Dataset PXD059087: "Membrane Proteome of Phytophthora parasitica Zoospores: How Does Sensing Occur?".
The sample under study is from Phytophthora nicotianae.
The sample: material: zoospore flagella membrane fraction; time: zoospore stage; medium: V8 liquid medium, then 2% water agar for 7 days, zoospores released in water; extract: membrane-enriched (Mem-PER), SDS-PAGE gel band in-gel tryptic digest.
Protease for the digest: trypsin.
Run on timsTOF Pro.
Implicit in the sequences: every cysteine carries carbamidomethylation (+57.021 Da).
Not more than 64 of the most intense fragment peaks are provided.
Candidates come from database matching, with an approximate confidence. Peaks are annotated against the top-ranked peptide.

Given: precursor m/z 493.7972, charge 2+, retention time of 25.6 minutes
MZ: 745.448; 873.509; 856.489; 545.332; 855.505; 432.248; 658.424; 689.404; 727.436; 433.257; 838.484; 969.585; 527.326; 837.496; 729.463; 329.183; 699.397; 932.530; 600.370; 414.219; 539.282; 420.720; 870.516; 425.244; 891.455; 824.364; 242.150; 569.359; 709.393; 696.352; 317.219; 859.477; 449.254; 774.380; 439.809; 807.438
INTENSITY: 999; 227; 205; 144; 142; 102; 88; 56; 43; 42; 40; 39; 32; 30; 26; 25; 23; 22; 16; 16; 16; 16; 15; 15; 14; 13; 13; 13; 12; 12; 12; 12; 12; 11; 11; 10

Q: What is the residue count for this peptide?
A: Its length is 9 residues.

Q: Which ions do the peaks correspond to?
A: y3 +GIK at 317.22, y4 +N[+0.9840] at 432.25, y5 +L at 545.33, y6 +L at 658.42, y7 +S at 745.45, y8 +Q at 873.51, b2 +IQ at 242.15, b3 +S at 329.18, y7-H2O at 727.44, y8-H2O at 855.51, y8-NH3 at 856.49, b4-NH3 at 425.24, b7-H2O at 709.39

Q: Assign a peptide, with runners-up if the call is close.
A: IQSLLN[+0.9840]GIK
Confidence: high, 99%
Could also be: none close

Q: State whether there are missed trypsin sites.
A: No.

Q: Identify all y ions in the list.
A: y3, y4, y5, y6, y7 and y8.